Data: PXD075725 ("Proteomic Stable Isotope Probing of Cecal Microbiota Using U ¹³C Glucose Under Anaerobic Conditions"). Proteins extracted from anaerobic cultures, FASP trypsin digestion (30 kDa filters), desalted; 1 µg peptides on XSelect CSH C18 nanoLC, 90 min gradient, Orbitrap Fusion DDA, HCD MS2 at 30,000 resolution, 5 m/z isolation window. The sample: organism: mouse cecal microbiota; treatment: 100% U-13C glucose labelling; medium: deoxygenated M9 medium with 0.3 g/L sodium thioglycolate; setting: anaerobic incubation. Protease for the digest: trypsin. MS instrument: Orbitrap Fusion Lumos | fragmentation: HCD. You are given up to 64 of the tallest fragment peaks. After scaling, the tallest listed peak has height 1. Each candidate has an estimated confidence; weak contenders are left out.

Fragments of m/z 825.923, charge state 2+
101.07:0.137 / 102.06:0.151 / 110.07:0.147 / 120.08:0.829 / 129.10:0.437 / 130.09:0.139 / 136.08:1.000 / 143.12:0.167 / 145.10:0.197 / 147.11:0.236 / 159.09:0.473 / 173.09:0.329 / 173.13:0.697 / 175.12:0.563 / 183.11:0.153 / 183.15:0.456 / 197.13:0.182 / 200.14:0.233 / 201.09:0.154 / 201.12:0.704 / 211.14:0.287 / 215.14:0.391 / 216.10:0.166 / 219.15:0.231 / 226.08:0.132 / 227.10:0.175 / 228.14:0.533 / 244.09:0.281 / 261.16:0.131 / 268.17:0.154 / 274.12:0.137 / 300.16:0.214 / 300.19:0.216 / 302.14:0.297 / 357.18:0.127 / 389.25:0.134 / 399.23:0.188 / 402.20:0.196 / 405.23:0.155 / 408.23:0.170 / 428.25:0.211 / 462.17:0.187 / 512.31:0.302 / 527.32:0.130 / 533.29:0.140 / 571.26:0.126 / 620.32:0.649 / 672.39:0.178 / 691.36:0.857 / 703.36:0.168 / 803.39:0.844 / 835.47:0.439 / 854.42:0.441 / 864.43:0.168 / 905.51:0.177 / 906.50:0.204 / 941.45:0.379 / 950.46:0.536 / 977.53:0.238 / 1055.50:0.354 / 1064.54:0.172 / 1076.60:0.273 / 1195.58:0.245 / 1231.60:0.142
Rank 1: SMNEIVASFPEVSLK - high, 90%
Modifications: none; Formula: C73H119N17O24S; Monoisotopic mass: 1649.8335 Da; Share of listed intensity explained: 15%; Cleavages seen: 6 of 14; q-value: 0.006
Peak annotations:
y1: 147.11
y6: 672.39
y8: 906.50
y9: 977.53
y10: 1076.60
b4: 462.17
y1-H2O: 129.10
y1-NH3: 130.09
imm. E: 102.06
imm. F: 120.08